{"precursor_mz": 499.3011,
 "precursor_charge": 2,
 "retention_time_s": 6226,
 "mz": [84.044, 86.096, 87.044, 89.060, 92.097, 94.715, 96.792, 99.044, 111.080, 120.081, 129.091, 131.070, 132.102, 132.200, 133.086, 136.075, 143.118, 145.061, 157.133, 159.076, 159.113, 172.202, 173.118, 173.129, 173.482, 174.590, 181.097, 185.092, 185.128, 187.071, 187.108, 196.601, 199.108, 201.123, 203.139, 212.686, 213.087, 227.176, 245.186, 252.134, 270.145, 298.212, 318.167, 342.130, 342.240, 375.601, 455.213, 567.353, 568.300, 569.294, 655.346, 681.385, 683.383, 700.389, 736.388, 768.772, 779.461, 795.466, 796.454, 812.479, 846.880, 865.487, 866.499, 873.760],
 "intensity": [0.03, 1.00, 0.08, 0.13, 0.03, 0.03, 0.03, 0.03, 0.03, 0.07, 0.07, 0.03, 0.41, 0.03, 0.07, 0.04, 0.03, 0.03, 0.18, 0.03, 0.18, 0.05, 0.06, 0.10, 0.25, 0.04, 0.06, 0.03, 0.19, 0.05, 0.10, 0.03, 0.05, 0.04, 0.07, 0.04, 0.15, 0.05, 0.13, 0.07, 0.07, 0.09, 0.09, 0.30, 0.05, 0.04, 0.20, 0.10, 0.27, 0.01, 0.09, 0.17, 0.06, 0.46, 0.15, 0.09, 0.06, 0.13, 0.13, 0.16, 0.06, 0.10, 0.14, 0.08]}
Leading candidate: ALIPTALDAL
Certainty: 50%
Alternative assignments: ALLPTALDAL, probability 50%
Neutral mass: 996.588 Da
Peaks accounted for (top candidate):
* 132.102 = y1
* 203.139 = y2
* 318.167 = y3
* 700.389 = y7
* 185.128 = b2
* 298.212 = b3
* 567.353 = b6
* 795.466 = b8
* 866.499 = b9
* 157.133 = a2
* 252.134 = int PTA-H2O
* 270.145 = int PTA
* 569.294 = int PTALDA
* 86.096 = imm. L/I

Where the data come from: The material is from Homo sapiens. The sample: run type: fraction series; strain: SK-N-MC expressing HLA-A*02:01; material: cells; health: Ewing sarcoma; treatment: untreated; extract: HLA class I peptides (bb7.2 immunoprecipitation); fraction: 6. Enzyme: none (no digestion step). For these measurements the instrument was Orbitrap Fusion.